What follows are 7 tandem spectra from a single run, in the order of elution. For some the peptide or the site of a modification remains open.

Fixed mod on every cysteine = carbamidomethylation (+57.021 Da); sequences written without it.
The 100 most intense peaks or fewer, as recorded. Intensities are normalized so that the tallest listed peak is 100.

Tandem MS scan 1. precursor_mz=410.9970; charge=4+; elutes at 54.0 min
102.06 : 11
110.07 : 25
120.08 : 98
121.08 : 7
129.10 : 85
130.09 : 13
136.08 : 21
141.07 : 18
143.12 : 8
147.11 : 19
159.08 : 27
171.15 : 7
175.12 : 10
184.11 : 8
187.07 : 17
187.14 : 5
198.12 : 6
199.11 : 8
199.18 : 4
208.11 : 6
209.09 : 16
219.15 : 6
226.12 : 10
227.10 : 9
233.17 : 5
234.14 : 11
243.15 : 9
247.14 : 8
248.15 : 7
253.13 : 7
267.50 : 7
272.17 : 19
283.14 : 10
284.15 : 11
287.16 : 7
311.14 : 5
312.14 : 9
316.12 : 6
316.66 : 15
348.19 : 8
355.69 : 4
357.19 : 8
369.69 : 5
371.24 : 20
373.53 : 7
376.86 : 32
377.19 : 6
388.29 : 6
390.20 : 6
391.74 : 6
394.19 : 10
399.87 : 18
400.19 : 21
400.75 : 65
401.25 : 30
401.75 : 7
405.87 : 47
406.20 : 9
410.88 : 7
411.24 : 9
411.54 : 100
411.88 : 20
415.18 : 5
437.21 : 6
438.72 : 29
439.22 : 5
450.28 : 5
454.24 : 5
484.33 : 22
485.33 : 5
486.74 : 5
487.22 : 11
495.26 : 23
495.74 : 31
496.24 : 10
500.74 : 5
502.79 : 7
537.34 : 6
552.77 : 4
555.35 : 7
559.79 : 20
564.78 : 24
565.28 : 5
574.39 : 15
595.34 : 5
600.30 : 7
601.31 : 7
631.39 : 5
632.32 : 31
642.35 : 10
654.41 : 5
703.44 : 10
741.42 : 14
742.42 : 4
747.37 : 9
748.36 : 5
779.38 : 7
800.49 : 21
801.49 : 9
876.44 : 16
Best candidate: GEEVKVVVPESVLKK at M+1
Match confidence: 0.99
Cleavages seen: 10 of 14 | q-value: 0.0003
Labelled peaks: 147.11 [y(1)] | 388.29 [y(3)] | 574.39 [y(5)] | 703.44 [y(6)] | 800.49 [y(7)] | 400.75 [y(7)^2+] | 267.50 [y(7)^3+] | 450.28 [y(8)^2+] | 187.07 [b(2)] | 316.12 [b(3)] | 415.18 [b(4)] | 642.35 [b(6)] | 741.42 [b(7)] | 129.10 [y(1)-H2O] | 130.09 [y(1)-NH3] | 391.74 [y(7)-H2O^2+] | 654.41 [y(12)-NH3^2+] | 159.08 [a(2)] | 102.06 [imm E] | 401.25 [y(7)^2+ isotope] | 401.75 [y(7)^2+ 2nd isotope] | 742.42 [b(7) isotope] | 801.49 [y(7) isotope]

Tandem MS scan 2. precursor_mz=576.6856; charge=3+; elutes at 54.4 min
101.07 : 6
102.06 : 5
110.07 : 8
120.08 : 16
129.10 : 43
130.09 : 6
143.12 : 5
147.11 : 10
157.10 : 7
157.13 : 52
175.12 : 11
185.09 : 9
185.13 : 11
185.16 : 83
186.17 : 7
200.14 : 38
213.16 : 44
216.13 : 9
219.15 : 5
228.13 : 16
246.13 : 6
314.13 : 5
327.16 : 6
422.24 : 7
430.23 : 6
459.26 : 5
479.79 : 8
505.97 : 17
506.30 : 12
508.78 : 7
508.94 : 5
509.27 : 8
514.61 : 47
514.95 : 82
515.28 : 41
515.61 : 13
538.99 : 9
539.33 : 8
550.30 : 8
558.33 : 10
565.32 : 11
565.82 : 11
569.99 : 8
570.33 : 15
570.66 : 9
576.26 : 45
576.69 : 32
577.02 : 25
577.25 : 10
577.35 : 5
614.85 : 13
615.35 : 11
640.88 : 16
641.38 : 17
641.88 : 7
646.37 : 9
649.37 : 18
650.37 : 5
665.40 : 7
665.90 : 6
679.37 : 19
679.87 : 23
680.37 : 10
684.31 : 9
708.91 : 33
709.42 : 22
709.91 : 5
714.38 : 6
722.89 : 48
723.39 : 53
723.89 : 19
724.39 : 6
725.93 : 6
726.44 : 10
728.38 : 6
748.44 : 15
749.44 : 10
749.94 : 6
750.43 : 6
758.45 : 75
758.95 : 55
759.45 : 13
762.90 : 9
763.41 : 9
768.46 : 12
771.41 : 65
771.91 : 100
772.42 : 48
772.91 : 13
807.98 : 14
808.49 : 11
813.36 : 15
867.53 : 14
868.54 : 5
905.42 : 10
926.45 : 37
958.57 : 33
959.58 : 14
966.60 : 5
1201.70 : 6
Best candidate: LVVSKN[Deamidated]KPLVVQFQK
Match confidence: 0.99
Cleavages seen: 12 of 14 | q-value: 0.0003
Labelled peaks: 147.11 [y(1)] | 422.24 [y(3)] | 550.30 [y(4)] | 649.37 [y(5)] | 748.44 [y(6)] | 958.57 [y(8)] | 479.79 [y(8)^2+] | 1201.70 [y(10)] | 665.40 [y(11)^2+] | 708.91 [y(12)^2+] | 758.45 [y(13)^2+] | 505.97 [y(13)^3+] | 807.98 [y(14)^2+] | 538.99 [y(14)^3+] | 213.16 [b(2)] | 867.53 [b(8)] | 129.10 [y(1)-H2O] | 130.09 [y(1)-NH3] | 185.16 [a(2)] | 576.69 [p^3+] | 430.23 [VSKN[Deamidated] internal] | 459.26 [SKN[Deamidated]K internal] | 101.07 [imm Q] | 120.08 [imm F] | 186.17 [a(2) isotope] | 506.30 [y(13)^3+ isotope] | 539.33 [y(14)^3+ isotope] | 577.02 [p^3+ isotope] | 577.35 [p^3+ 2nd isotope] | 650.37 [y(5) isotope] | 665.90 [y(11)^2+ isotope] | 709.42 [y(12)^2+ isotope] | 709.91 [y(12)^2+ 2nd isotope] | 749.44 [y(6) isotope] | 758.95 [y(13)^2+ isotope] | 759.45 [y(13)^2+ 2nd isotope] | 808.49 [y(14)^2+ isotope] | 868.54 [b(8) isotope] | 959.58 [y(8) isotope]

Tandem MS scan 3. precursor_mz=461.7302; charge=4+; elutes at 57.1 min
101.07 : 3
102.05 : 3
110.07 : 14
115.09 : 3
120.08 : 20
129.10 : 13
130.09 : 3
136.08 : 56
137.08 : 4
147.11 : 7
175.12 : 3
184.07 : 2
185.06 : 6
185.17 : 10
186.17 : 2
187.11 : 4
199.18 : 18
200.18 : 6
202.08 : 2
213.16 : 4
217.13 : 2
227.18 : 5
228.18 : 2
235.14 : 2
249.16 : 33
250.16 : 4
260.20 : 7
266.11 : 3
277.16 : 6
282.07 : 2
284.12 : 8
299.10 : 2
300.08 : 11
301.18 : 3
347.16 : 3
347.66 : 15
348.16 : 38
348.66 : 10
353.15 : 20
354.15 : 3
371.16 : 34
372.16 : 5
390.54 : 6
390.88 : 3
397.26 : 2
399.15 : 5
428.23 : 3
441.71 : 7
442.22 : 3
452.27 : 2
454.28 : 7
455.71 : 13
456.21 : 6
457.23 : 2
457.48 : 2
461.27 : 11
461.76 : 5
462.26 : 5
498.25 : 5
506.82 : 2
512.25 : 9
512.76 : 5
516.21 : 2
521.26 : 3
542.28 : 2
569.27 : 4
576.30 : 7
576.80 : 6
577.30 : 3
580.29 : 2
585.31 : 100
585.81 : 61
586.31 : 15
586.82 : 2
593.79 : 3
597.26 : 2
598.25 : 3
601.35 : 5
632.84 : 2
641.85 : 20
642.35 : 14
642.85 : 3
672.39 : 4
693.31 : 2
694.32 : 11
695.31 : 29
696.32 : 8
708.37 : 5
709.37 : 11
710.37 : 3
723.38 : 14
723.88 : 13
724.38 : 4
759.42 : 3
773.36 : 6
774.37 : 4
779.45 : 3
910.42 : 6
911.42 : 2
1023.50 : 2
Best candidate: SN[Ammonia-loss]DVYLPRDEAFGHLK
Match confidence: 0.60
Labelled peaks: 147.11 [y(1)] | 260.20 [y(2)] | 397.26 [y(3)] | 454.28 [y(4)] | 601.35 [y(5)] | 301.18 [y(5)^2+] | 672.39 [y(6)] | 585.31 [y(10)^2+] | 390.54 [y(10)^3+] | 641.85 [y(11)^2+] | 428.23 [y(11)^3+] | 723.38 [y(12)^2+] | 185.06 [b(2)] | 300.08 [b(3)] | 399.15 [b(4)] | 129.10 [y(1)-H2O] | 130.09 [y(1)-NH3] | 576.30 [y(10)-H2O^2+] | 632.84 [y(11)-H2O^2+] | 282.07 [b(3)-H2O] | 371.16 [a(4)] | 457.23 [p-H2O^4+] | 249.16 [YL-CO internal] | 277.16 [YL internal] | 569.27 [PRDEA internal] | 102.05 [imm E] | 110.07 [imm H] | 120.08 [imm F] | 136.08 [imm Y] | 137.08 [imm Y isotope] | 250.16 [YL-CO internal isotope] | 372.16 [a(4) isotope] | 390.88 [y(10)^3+ isotope] | 457.48 [p-H2O^4+ isotope] | 576.80 [y(10)-H2O^2+ isotope] | 577.30 [y(10)-H2O^2+ 2nd isotope] | 585.81 [y(10)^2+ isotope] | 586.31 [y(10)^2+ 2nd isotope] | 642.35 [y(11)^2+ isotope] | 642.85 [y(11)^2+ 2nd isotope] | 723.88 [y(12)^2+ isotope] | 724.38 [y(12)^2+ 2nd isotope]

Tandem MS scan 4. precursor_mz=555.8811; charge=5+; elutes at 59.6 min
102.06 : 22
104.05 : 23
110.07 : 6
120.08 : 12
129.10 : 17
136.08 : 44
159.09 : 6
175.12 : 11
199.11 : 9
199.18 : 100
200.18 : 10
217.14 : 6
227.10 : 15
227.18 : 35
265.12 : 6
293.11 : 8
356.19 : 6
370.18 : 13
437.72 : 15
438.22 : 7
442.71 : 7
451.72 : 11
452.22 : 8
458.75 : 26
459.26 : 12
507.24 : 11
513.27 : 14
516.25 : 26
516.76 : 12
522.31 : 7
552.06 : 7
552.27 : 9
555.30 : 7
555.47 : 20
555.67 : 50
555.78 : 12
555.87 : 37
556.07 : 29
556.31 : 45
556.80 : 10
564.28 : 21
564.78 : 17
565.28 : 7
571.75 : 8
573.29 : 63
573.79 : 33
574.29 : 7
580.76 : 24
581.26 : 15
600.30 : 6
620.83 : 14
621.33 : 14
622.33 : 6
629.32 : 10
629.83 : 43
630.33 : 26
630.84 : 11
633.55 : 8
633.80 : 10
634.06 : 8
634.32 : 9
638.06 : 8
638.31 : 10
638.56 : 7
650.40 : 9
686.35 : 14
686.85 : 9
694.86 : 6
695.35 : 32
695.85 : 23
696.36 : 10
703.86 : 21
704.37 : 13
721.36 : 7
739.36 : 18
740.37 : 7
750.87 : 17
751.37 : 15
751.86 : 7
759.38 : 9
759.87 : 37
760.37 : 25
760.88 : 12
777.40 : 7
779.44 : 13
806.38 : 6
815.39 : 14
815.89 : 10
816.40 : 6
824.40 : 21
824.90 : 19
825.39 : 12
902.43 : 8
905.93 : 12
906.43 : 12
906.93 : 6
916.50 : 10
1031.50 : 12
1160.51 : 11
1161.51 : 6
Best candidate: LLPEKGTPEYEEMIN[Deamidated]NHEKAYLR
Match confidence: 0.50
Close rivals: LLPEKGTPEYEEMINN[Deamidated]HEKAYLR (0.50)
Too few site-determining ions to place the modification firmly.
Labelled peaks under the best match: 175.12 [y(1)] | 522.31 [y(4)] | 650.40 [y(5)] | 779.44 [y(6)] | 916.50 [y(7)] | 458.75 [y(7)^2+] | 573.29 [y(9)^2+] | 629.83 [y(10)^2+] | 695.35 [y(11)^2+] | 759.87 [y(12)^2+] | 824.40 [y(13)^2+] | 905.93 [y(14)^2+] | 227.18 [b(2)] | 629.32 [b(11)^2+] | 564.28 [y(9)-H2O^2+] | 620.83 [y(10)-H2O^2+] | 686.35 [y(11)-H2O^2+] | 750.87 [y(12)-H2O^2+] | 815.39 [y(13)-H2O^2+] | 199.18 [a(2)] | 199.11 [TP internal] | 227.10 [PE internal] | 265.12 [EY-CO internal] | 293.11 [EY internal] | 513.27 [PEKGT internal] | 102.06 [imm E] | 104.05 [imm M] | 110.07 [imm H] | 136.08 [imm Y] | 200.18 [a(2) isotope] | 459.26 [y(7)^2+ isotope] | 573.79 [y(9)^2+ isotope] | 574.29 [y(9)^2+ 2nd isotope] | 621.33 [y(10)-H2O^2+ isotope] | 630.33 [y(10)^2+ isotope] | 630.84 [y(10)^2+ 2nd isotope] | 686.85 [y(11)-H2O^2+ isotope] | 695.85 [y(11)^2+ isotope] | 696.36 [y(11)^2+ 2nd isotope] | 751.37 [y(12)-H2O^2+ isotope] | 751.86 [y(12)-H2O^2+ 2nd isotope] | 760.37 [y(12)^2+ isotope] | 760.88 [y(12)^2+ 2nd isotope] | 815.89 [y(13)-H2O^2+ isotope] | 816.40 [y(13)-H2O^2+ 2nd isotope] | 824.90 [y(13)^2+ isotope] | 825.39 [y(13)^2+ 2nd isotope] | 906.43 [y(14)^2+ isotope] | 906.93 [y(14)^2+ 2nd isotope]

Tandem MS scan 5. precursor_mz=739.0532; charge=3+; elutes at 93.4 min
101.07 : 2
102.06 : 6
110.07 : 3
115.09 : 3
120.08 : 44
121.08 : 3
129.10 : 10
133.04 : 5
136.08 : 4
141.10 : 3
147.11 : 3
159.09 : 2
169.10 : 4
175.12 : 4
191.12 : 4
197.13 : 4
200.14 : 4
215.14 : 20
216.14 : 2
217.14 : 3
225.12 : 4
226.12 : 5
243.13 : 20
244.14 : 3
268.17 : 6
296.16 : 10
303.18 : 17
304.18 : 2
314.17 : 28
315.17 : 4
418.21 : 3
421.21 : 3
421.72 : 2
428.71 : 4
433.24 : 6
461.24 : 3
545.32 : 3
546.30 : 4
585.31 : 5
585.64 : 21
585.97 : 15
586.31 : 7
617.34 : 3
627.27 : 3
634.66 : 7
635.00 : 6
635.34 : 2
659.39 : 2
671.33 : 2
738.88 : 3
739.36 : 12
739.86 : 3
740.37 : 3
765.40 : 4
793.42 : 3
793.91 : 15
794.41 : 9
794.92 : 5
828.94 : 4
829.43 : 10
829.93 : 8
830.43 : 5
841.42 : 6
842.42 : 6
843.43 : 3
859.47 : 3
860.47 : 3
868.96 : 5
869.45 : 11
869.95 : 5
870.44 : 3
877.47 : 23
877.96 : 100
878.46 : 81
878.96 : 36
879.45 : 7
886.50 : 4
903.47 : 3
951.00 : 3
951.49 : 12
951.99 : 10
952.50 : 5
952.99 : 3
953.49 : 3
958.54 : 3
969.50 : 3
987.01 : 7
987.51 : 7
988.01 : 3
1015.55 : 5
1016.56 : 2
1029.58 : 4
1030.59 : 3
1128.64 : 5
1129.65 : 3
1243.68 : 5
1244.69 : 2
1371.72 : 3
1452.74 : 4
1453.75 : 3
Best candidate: ELAFPAGSAQDIENLIKN[Deamidated]QR
Match confidence: 0.85
Close rivals: ELAFPAGSAQDIEN[Deamidated]LIKNQR (0.15)
Too few site-determining ions to place the modification firmly.
Cleavages seen: 16 of 19 | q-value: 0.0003
Labelled peaks under the best match: 175.12 [y(1)] | 303.18 [y(2)] | 418.21 [y(3)] | 546.30 [y(4)] | 659.39 [y(5)] | 886.50 [y(7)] | 1015.55 [y(8)] | 1128.64 [y(9)] | 1243.68 [y(10)] | 1371.72 [y(11)] | 765.40 [y(13)^2+] | 793.91 [y(14)^2+] | 829.43 [y(15)^2+] | 877.96 [y(16)^2+] | 951.49 [y(17)^2+] | 634.66 [y(17)^3+] | 987.01 [y(18)^2+] | 243.13 [b(2)] | 314.17 [b(3)] | 461.24 [b(4)] | 868.96 [y(16)-H2O^2+] | 869.45 [y(16)-NH3^2+] | 225.12 [b(2)-H2O] | 296.16 [b(3)-H2O] | 102.06 [a(1)] | 215.14 [a(2)] | 433.24 [a(4)] | 141.10 [PA-CO internal] | 169.10 [PA internal] | 226.12 [PAG internal] | 101.07 [imm Q] | 120.08 [imm F] | 121.08 [imm F isotope] | 216.14 [a(2) isotope] | 244.14 [b(2) isotope] | 304.18 [y(2) isotope] | 315.17 [b(3) isotope] | 635.00 [y(17)^3+ isotope] | 794.41 [y(14)^2+ isotope] | 794.92 [y(14)^2+ 2nd isotope] | 829.93 [y(15)^2+ isotope] | 830.43 [y(15)^2+ 2nd isotope] | 869.95 [y(16)-NH3^2+ isotope] | 878.46 [y(16)^2+ isotope] | 878.96 [y(16)^2+ 2nd isotope] | 879.45 [y(16)^2+ 3rd isotope] | 951.99 [y(17)^2+ isotope] | 952.50 [y(17)^2+ 2nd isotope] | 952.99 [y(17)^2+ 3rd isotope] | 987.51 [y(18)^2+ isotope] | 988.01 [y(18)^2+ 2nd isotope] | 1016.56 [y(8) isotope] | 1129.65 [y(9) isotope] | 1244.69 [y(10) isotope]

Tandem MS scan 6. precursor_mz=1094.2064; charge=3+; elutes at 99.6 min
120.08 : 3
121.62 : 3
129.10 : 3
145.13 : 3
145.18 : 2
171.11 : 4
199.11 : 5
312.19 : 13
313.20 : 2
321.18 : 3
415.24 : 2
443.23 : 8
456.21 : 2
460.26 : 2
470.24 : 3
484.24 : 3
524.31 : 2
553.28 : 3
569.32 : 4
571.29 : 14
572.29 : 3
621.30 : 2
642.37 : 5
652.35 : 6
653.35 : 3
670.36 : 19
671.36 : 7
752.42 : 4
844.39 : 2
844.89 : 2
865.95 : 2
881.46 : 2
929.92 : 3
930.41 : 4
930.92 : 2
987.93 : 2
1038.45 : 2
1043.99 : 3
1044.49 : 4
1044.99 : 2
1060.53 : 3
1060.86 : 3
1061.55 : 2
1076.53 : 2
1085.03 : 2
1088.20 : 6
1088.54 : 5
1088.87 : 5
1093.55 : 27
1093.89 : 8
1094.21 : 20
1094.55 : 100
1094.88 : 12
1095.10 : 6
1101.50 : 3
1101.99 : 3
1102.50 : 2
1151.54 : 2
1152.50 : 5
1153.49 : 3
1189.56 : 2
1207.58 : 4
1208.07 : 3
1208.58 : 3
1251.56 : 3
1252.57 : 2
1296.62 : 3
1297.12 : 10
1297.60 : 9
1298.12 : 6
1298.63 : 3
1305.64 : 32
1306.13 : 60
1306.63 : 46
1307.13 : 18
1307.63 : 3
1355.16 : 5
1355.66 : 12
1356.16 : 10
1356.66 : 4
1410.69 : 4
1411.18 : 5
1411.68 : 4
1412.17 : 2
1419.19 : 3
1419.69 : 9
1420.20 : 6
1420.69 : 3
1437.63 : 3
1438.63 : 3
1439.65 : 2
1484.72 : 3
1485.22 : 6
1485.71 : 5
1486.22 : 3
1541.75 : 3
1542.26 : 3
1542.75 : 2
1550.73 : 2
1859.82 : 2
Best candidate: TPLMQVPVLVDLN[Deamidated]GNHLWVNCEQHYSSK at M+1
Match confidence: 0.50
Close rivals: TPLMQVPVLVDLNGN[Deamidated]HLWVNCEQHYSSK at M+1 (0.35)
Labelled peaks under the best match: 321.18 [y(3)] | 484.24 [y(4)] | 621.30 [y(5)] | 1038.45 [y(8)] | 1152.50 [y(9)] | 1251.56 [y(10)] | 1437.63 [y(11)] | 1550.73 [y(12)] | 844.39 [y(13)^2+] | 929.92 [y(15)^2+] | 1043.99 [y(17)^2+] | 1101.50 [y(18)^2+] | 1207.58 [y(20)^2+] | 1305.64 [y(22)^2+] | 1355.16 [y(23)^2+] | 1419.19 [y(24)^2+] | 1484.72 [y(25)^2+] | 199.11 [b(2)] | 312.19 [b(3)] | 443.23 [b(4)] | 571.29 [b(5)] | 670.36 [b(6)] | 129.10 [y(1)-H2O] | 1296.62 [y(22)-H2O^2+] | 1297.12 [y(22)-NH3^2+] | 1410.69 [y(24)-NH3^2+] | 553.28 [b(5)-H2O] | 652.35 [b(6)-H2O] | 171.11 [a(2)] | 415.24 [a(4)] | 642.37 [a(6)] | 1088.20 [p-NH3^3+] | 470.24 [PLMQ internal] | 524.31 [PVLVD internal] | 569.32 [PLMQV internal] | 313.20 [b(3) isotope] | 572.29 [b(5) isotope] | 653.35 [b(6)-H2O isotope] | 671.36 [b(6) isotope] | 844.89 [y(13)^2+ isotope] | 1044.49 [y(17)^2+ isotope] | 1044.99 [y(17)^2+ 2nd isotope] | 1088.54 [p-NH3^3+ isotope] | 1088.87 [p-NH3^3+ 2nd isotope] | 1101.99 [y(18)^2+ isotope] | 1102.50 [y(18)^2+ 2nd isotope] | 1252.57 [y(10) isotope] | 1306.13 [y(22)^2+ isotope] | 1306.63 [y(22)^2+ 2nd isotope] | 1307.13 [y(22)^2+ 3rd isotope] | 1355.66 [y(23)^2+ isotope] | 1356.16 [y(23)^2+ 2nd isotope] | 1356.66 [y(23)^2+ 3rd isotope] | 1411.18 [y(24)-NH3^2+ isotope] | 1411.68 [y(24)-NH3^2+ 2nd isotope] | 1412.17 [y(24)-NH3^2+ 3rd isotope] | 1419.69 [y(24)^2+ isotope] | 1420.20 [y(24)^2+ 2nd isotope] | 1420.69 [y(24)^2+ 3rd isotope] | 1438.63 [y(11) isotope] | 1485.22 [y(25)^2+ isotope]

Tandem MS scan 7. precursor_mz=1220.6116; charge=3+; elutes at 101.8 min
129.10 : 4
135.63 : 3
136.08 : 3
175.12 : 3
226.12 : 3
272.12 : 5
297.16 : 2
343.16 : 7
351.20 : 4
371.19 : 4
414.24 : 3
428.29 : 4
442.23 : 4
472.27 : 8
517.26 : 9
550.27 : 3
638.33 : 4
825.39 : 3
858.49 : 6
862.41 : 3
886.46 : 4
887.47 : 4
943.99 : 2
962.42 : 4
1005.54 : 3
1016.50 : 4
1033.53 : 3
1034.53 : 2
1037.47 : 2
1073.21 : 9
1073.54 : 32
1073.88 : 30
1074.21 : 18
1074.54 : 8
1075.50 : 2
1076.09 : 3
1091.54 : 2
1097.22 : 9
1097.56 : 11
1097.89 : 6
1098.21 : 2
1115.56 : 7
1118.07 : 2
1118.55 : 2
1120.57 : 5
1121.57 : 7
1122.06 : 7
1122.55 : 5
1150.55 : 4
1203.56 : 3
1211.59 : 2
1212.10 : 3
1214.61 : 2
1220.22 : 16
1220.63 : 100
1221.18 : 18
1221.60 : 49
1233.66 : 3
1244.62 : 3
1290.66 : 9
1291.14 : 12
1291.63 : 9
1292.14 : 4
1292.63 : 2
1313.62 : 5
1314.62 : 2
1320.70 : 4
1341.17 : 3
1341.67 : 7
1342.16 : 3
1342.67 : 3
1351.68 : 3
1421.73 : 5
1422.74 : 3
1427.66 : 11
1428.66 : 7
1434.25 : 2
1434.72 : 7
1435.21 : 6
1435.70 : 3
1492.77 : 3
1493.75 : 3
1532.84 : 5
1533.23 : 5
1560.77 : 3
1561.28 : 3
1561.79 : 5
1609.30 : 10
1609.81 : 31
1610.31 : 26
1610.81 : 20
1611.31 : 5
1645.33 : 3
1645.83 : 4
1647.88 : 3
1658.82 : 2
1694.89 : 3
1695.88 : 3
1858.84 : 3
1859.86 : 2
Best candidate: VN[Deamidated]GVAPGPVWTPIQ[Deamidated]PASKPAEMIQNLGCEVPMNR
Match confidence: 0.60
Close rivals: VN[Deamidated]GVAPGPVWTPIQPASKPAEMIQ[Deamidated]NLGCEVPMNR (0.25)
Too few site-determining ions to place the modification firmly.
Labelled peaks under the best match: 175.12 [y(1)] | 517.26 [y(4)] | 962.42 [y(8)] | 1075.50 [y(9)] | 1858.84 [y(16)] | 1121.57 [y(20)^2+] | 1291.14 [y(23)^2+] | 1341.67 [y(24)^2+] | 1434.72 [y(25)^2+] | 1609.81 [y(29)^2+] | 1645.33 [y(30)^2+] | 272.12 [b(3)] | 371.19 [b(4)] | 442.23 [b(5)] | 1115.56 [b(22)^2+] | 1341.17 [b(26)-NH3^2+] | 414.24 [a(5)] | 1214.61 [p-H2O^3+] | 226.12 [APG internal] | 351.20 [PGPV internal] | 638.33 [PGPVWT internal] | 1291.63 [y(23)^2+ isotope] | 1292.14 [y(23)^2+ 2nd isotope] | 1342.16 [y(24)^2+ isotope] | 1342.67 [y(24)^2+ 2nd isotope] | 1435.21 [y(25)^2+ isotope] | 1435.70 [y(25)^2+ 2nd isotope] | 1610.31 [y(29)^2+ isotope] | 1610.81 [y(29)^2+ 2nd isotope] | 1611.31 [y(29)^2+ 3rd isotope] | 1645.83 [y(30)^2+ isotope] | 1859.86 [y(16) isotope]

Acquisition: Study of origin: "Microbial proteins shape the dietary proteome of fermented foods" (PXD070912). Experimental condition: material: tempeh; extract: SDS lysate, S-Trap tryptic peptides. The protease used was trypsin. Fragmentation by HCD; spectra measured on Orbitrap Exploris 480.